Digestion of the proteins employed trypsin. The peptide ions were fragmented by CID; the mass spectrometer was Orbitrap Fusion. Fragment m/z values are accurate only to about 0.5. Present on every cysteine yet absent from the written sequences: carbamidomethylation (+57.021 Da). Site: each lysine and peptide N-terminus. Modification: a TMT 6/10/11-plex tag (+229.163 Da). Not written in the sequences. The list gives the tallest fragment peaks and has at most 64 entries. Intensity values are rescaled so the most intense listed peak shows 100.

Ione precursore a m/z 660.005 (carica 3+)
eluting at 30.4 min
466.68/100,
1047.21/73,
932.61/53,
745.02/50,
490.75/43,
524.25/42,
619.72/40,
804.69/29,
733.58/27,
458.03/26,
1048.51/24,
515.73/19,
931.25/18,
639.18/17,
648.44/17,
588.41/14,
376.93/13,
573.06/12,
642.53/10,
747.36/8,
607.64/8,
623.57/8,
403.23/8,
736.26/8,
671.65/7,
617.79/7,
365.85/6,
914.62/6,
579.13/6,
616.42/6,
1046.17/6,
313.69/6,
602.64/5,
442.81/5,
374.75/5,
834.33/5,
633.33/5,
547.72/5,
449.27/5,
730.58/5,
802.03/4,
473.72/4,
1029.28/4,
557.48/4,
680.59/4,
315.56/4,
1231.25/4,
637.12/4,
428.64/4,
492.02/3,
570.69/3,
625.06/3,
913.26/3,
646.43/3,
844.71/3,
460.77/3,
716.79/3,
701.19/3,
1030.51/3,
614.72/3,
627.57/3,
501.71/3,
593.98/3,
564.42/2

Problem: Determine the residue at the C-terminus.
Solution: The residue is lysine (K).

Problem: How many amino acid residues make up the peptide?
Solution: The peptide has 13 residues.

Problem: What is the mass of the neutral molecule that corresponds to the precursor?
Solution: By the relation M = (m/z − 1.00728) × 3, M is 1976.993 Da.

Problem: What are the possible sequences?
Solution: TESWAQDPSQENK (prob. 0.99)

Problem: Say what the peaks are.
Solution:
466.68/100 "y6 2+",
1047.21/73 "?",
932.61/53 "b6",
745.02/50 "b11 2+",
490.75/43 "y2",
524.25/42 "y7 2+ or b7 2+",
619.72/40 "y3",
804.69/29 "b5",
733.58/27 "b4",
458.03/26 "b6-H2O 2+ or y6-NH3 2+",
1048.51/24 "?",
515.73/19 "b7-H2O 2+ or y7-NH3 2+",
931.25/18 "?",
639.18/17 "?",
648.44/17 "?",
588.41/14 "?",
376.93/13 "?",
573.06/12 "b8 2+",
642.53/10 "?",
747.36/8 "y4",
607.64/8 "b9-H2O 2+",
623.57/8 "y9 2+",
403.23/8 "?",
736.26/8 "?",
671.65/7 "?",
617.79/7 "?",
365.85/6 "?",
914.62/6 "?",
579.13/6 "?",
616.42/6 "b9 2+",
1046.17/6 "?",
313.69/6 "?",
602.64/5 "?",
442.81/5 "?",
374.75/5 "?",
834.33/5 "?",
633.33/5 "?",
547.72/5 "?",
449.27/5 "?",
730.58/5 "y4-NH3",
802.03/4 "b12 2+",
473.72/4 "?",
1029.28/4 "?",
557.48/4 "?",
680.59/4 "b10 2+",
315.56/4 "?",
1231.25/4 "?",
637.12/4 "?",
428.64/4 "?",
492.02/3 "?",
570.69/3 "?",
625.06/3 "?",
913.26/3 "?",
646.43/3 "?",
844.71/3 "?",
460.77/3 "?",
716.79/3 "y10 2+",
701.19/3 "?",
1030.51/3 "?",
614.72/3 "?",
627.57/3 "?",
501.71/3 "?",
593.98/3 "?",
564.42/2 "?"

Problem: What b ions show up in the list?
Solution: b4, b5, b6, b8, b9, b10, b11 and b12.

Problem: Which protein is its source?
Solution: Bile salt-activated lipase (CEL, P19835), residues 388 to 400.